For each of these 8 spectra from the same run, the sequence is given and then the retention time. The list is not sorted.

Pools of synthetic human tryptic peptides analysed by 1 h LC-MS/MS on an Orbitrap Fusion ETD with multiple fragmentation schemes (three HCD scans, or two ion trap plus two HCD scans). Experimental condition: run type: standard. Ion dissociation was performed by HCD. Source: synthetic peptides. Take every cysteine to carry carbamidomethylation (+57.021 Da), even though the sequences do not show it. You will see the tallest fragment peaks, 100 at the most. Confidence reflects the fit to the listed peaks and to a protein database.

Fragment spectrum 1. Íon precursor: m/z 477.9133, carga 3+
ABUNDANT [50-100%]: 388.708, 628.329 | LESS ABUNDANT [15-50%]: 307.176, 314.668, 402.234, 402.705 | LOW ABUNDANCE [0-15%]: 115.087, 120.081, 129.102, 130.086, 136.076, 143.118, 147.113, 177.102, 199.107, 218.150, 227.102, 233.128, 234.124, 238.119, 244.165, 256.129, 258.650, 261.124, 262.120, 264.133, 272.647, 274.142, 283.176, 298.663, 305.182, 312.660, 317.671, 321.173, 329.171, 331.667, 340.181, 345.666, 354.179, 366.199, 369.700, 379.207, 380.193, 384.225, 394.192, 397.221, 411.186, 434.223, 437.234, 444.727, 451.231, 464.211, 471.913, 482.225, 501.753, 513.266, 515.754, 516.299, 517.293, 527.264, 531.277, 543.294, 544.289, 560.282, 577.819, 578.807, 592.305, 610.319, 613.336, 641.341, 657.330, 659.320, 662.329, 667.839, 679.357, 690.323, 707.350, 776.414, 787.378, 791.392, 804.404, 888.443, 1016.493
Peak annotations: y6 628.329; y4 402.234; b7++ 402.705; y6++ 314.668; b7-NH3++ 394.192; b5 544.289; b6++ 321.173; b4-NH3 380.193; y7 791.392; int(PY-CO) 233.128; b7 804.404; y12++ 667.839; y8 888.443; int(PY) 261.124; int(PE) 227.102; y5 531.277; b6-NH3++ 312.660; imm(F) 120.081; y1-H2O 129.102; y4-H2O 384.225; y8++ 444.727; b9++ 515.754; y5-H2O 513.266; int(PEPSA) 482.225; b5++ 272.647; y1 147.113; b3 283.176; b5-NH3 527.264; y6-H2O 610.319; int(NF-CO) 234.124; b4 397.221; imm(Y) 136.076; b6 641.341; int(PE-CO) 199.107; int(NF) 262.120; int(PSA) 256.129; y2 218.150; a7 776.414; p-H2O+++ 471.913; int(PSA-H2O) 238.119; b7-NH3 787.378; y1-NH3 130.086; y3 305.182; b5-NH3++ 264.133; int(PEPS) 411.186; b8++ 451.231; b4-H2O 379.207
Call: PGKNFPYPEPSAK, probability 0.99
tR = 24.6 min

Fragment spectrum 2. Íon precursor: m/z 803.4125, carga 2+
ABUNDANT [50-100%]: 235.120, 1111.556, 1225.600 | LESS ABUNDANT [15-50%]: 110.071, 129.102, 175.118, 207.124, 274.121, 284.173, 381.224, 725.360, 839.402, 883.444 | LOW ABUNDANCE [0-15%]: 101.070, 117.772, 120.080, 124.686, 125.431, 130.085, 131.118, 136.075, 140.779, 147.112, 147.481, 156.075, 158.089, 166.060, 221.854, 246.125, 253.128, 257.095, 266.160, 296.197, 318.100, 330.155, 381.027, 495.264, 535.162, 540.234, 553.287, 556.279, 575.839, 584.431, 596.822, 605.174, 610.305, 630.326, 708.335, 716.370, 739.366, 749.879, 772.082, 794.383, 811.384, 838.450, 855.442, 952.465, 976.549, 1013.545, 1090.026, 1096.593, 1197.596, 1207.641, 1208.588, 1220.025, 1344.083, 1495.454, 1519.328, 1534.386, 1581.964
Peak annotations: b10 1225.600; b9 1111.556; int(PH) 235.120; b2 274.121; y2 284.173; imm(H) 110.071; y1-H2O 129.102; y3 381.224; int(PRNELD) 725.360; int(PH-CO) 207.124; b7 883.444; b9++ 556.279; y2-H2O 266.160; a2 246.125; y1 147.112; y4 495.264; b10-NH3 1208.588; y1-NH3 130.085; a10 1197.596
Call: LCLPRNELDNPHK, probability 0.99
tR = 26.2 min

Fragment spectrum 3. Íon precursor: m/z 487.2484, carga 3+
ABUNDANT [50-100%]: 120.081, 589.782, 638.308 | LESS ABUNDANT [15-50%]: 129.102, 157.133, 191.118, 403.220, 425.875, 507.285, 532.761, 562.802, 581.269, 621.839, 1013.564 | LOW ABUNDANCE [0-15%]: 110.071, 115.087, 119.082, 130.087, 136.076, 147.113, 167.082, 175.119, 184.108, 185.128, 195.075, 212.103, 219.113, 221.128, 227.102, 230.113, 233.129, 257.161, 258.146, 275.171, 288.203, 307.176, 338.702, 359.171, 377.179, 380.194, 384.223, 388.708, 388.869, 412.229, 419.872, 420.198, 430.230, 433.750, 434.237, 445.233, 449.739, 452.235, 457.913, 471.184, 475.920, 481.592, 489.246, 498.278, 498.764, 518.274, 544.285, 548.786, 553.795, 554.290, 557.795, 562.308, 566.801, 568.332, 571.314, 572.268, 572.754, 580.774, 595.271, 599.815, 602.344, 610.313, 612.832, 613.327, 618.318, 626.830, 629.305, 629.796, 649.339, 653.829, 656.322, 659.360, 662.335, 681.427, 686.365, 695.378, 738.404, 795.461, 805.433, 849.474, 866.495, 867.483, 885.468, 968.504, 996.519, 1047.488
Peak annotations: y11++ 638.308; y10++ 589.782; y9++ 532.761; a2 157.133; y11+++ 425.875; y10-NH3++ 581.269; y6++ 403.220; y1 175.119; y11-NH3++ 629.796; b2 185.128; y8++ 489.246; y11-H2O++ 629.305; y10-H2O++ 580.774; y5++ 338.702; y6 805.433; int(PNSGD) 471.184; y3-NH3 445.233; y9-NH3 1047.488; y5-NH3 659.360
Call: ALPNSGDETLMRR, probability 0.99
tR = 25.7 min

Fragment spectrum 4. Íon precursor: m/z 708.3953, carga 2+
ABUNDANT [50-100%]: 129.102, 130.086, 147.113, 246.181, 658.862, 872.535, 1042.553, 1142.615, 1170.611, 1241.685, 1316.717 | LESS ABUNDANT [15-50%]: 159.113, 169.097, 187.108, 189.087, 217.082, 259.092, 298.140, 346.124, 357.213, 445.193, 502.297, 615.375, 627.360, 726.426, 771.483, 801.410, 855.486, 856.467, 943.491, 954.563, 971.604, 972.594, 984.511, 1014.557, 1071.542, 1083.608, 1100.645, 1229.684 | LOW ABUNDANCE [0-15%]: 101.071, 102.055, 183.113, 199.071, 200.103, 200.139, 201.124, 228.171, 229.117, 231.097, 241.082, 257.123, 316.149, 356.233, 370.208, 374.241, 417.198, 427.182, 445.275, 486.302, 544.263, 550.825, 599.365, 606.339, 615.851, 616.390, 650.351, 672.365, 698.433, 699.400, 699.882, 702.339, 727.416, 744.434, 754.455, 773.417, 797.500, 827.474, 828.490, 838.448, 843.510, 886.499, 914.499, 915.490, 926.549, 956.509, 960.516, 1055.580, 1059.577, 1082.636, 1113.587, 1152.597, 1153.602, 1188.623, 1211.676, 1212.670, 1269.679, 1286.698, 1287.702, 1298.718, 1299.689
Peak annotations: b11 1170.611; y1 147.113; a11 1142.615; y1-H2O 129.102; y1-NH3 130.086; a12 1241.685; y2 246.181; y8 872.535; b10 1042.553; y12++ 658.862; y12 1316.717; b2 187.108; y10 1100.645; y9 971.604; a2 159.113; int(SEE) 346.124; b3-H2O 298.140; int(SE) 217.082; y11 1229.684; b4 445.193; a10 1014.557; b2-H2O 169.097; b7 801.410; int(EE) 259.092; y3-NH3 357.213; int(SE-CO) 189.087; y5 502.297; y10-NH3 1083.608; y7 771.483; int(SE-H2O) 199.071; y12-NH3 1299.689; y10++ 550.825; b12 1269.679; a4 417.198; y2-H2O 228.171; b3 316.149; imm(Q) 101.071; y4 445.275; int(GAQ) 257.123; imm(E) 102.055; int(EV) 229.117; b8 914.499; y12-H2O 1298.718; p-NH3++ 699.882; b4-H2O 427.182; y12-NH3++ 650.351; a8 886.499; y7-NH3 754.455; y10-H2O 1082.636; y3 374.241; int(AQ) 200.103; int(VT) 201.124; y11-H2O 1211.676; b11-H2O M+1 1153.602; int(EE-CO) 231.097; b5 544.263; int(VT-H2O) 183.113; int(EE-H2O) 241.082; b11-H2O 1152.597; int(LGAQ) 370.208; a7 773.417; y9++ 486.302; y11-H2O++ 606.339
Call: VSEEVTRLGAQVK, probability 0.99
tR = 25.5 min

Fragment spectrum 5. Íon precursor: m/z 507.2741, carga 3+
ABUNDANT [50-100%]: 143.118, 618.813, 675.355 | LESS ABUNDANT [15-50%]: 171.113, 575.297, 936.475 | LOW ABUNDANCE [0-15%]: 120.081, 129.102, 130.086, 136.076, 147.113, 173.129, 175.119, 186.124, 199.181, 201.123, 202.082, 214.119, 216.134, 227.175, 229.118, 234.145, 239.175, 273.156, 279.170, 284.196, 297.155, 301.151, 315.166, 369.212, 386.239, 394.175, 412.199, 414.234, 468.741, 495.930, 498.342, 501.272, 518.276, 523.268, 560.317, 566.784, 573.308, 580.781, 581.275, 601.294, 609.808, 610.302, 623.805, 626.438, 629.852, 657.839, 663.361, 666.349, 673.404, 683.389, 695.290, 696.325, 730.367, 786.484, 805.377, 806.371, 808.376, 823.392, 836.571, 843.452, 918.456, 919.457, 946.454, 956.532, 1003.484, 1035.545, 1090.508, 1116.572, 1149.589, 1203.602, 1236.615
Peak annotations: y10++ 618.813; y11++ 675.355; a2 143.118; y9++ 575.297; b2 171.113; y7 936.475; y6 823.392; int(SN) 202.082; y7++ 468.741; y8++ 518.276; y11-H2O++ 666.349; y2 234.145; y10-NH3++ 610.302; int(SNV) 301.151; y1-H2O 129.102; int(LSN) 315.166; y1 147.113; y3 394.175; int(LL-CO) 199.181; y10-H2O++ 609.808; int(LSNV) 414.234; int(LS) 201.123; y8 1035.545; int(NV-CO) 186.124; int(LS-CO) 173.129; int(LL) 227.175; y5 663.361; b3 284.196; y1-NH3 130.086; y6++ 412.199; y9-NH3++ 566.784; int(LSN-H2O) 297.155; y9 1149.589; y7-NH3 919.457; y6-NH3 806.371; int(NV) 214.119; p-H2O+++ 501.272; y2-H2O 216.134; y7-H2O 918.456; y6-H2O 805.377; y10 1236.615
Call: GLLSNVLCRLCSK, probability 0.99
Likely also present: HFLTLAPIKIPLR [z=3] - y1 175.119; y4 498.342; y5 626.438; b6 683.389; y7 836.571
tR = 48.0 min

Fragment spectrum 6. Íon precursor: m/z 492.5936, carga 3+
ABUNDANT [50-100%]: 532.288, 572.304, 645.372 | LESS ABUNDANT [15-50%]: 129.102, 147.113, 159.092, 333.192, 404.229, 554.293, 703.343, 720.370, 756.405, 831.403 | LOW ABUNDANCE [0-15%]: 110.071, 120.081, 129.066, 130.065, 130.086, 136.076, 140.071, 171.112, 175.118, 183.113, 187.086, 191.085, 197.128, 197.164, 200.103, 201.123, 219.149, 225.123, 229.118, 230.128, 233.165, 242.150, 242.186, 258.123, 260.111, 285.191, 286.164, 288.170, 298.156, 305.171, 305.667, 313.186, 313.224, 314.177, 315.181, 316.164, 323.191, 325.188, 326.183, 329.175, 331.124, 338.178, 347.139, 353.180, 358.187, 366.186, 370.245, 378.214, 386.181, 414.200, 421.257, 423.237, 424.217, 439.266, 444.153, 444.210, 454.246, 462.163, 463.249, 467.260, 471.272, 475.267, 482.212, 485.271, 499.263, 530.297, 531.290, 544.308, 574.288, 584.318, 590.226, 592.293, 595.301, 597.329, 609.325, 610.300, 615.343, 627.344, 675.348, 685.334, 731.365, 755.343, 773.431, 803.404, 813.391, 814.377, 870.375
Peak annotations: y5 532.288; b6 572.304; y6 645.372; y2 333.192; b7 703.343; y7-NH3 756.405; imm(W) 159.092; b8 831.403; y1-H2O 129.102; y3 404.229; b6-H2O 554.293; y1 147.113; y7 773.431; b5 485.271; y4 475.267; b5-H2O 467.260; int(GAAW) 386.181; b7-H2O 685.334; a6 544.308; int(DSMQ) 462.163; int(AG) 129.066; y1-NH3 130.086; int(AGDS) 331.124; int(QL) 242.150; b8-NH3 814.377; a7 675.348; int(AW) 258.123; y2-NH3 316.164; int(GAA) 200.103; int(LGAA) 313.186; int(LG) 171.112; a8 803.404; y2-H2O 315.181; b3 313.224; b8-H2O 813.391; y6++ 323.191; int(AW-CO) 230.128; b2 242.186; b4 370.245; int(SMQ) 347.139
Call: KLAGDSMQLGAAWK, probability 0.99
tR = 33.8 min

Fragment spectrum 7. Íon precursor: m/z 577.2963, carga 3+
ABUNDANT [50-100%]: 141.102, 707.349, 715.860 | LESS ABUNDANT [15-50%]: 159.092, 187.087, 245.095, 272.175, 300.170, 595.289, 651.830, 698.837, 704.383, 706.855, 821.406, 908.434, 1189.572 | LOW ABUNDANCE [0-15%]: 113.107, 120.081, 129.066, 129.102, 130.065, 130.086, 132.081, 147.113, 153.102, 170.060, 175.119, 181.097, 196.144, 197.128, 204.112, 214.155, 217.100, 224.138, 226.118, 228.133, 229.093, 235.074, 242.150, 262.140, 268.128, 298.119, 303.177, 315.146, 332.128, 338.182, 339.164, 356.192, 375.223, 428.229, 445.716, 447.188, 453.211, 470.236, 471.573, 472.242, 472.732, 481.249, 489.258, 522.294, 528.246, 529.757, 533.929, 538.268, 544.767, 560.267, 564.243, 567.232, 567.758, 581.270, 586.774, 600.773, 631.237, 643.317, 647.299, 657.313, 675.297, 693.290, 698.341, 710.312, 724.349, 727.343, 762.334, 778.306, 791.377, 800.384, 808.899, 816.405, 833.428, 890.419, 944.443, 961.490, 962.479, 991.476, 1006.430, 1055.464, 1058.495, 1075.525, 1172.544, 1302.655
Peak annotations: y11-NH3++ 707.349; y11++ 715.860; y10++ 651.830; a2 272.175; y11-H2O++ 706.855; y9++ 595.289; b2 300.170; y5 704.383; imm(W) 159.092; y9 1189.572; int(QI-CO) 214.155; y6 833.428; y12++ 808.899; y1 175.119; y3 489.258; y8++ 538.268; y2 303.177; y9-NH3++ 586.774; y8 1075.525; int(WQ) 315.146; y7 961.490; y10-NH3++ 643.317; b3 428.229; y9-NH3 1172.544; y10 1302.655; int(QI) 242.150; y12-NH3++ 800.384; y7-H2O++ 472.242; y7-NH3++ 472.732; y8-NH3++ 529.757; int(QINN) 470.236; y8-NH3 1058.495; int(IN) 228.133; int(NN) 229.093; y7++ 481.249; y6-NH3 816.405; int(QIN) 356.192
Call: LWQINNQEKSWQR, probability 0.99
tR = 32.1 min

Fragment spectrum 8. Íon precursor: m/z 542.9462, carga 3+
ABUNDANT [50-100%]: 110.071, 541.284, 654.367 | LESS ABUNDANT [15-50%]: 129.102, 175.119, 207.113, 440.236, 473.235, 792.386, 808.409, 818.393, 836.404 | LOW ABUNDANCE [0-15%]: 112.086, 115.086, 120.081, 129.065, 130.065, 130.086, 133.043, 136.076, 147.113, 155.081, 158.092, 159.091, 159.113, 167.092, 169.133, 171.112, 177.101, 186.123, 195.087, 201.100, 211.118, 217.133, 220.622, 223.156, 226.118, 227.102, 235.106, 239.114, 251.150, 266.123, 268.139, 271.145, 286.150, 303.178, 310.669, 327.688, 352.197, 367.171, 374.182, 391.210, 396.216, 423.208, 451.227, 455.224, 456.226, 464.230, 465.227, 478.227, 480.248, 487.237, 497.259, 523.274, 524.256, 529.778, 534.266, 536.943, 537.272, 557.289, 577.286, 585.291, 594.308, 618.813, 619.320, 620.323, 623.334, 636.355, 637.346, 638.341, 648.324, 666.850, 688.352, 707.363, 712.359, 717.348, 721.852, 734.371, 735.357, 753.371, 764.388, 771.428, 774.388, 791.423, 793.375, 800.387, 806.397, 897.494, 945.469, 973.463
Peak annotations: imm(H) 110.071; y4 541.284; y5 654.367; b7 836.404; y1 175.119; a7 808.409; y3 440.236; b7-H2O 818.393; a2 207.113; int(TH) 239.114; imm(F) 120.081; b6 735.357; b8++ 487.237; y2 303.178; y6 791.423; y6++ 396.216; b3 391.210; y4-NH3 524.256; b8 973.463; y3-NH3 423.208; b5 648.324; y2-NH3 286.150; b6-H2O 717.348; y5-H2O 636.355; y5-NH3 637.346; y11-NH3++ 688.352; b8-H2O++ 478.227; int(HL) 251.150; int(HL-CO) 223.156; y3++ 220.622; p-NH3+++ 537.272; imm(W) 159.091; a6 707.363; p-H2O+++ 536.943; b2 235.106; y4-H2O 523.274; a8 945.469; imm(R-NH3) 112.086; int(HQ) 266.123; b3-NH3 374.182; y1-NH3 158.092; b10-H2O++ 585.291; int(TH-CO) 211.118; y5++ 327.688; int(THL) 352.197; y10++ M+1 619.320; y10++ 618.813; int(THQ) 367.171; y4++ 271.145; b4 577.286
Call: SFRWASTHLTHQR, probability 0.99
tR = 22.9 min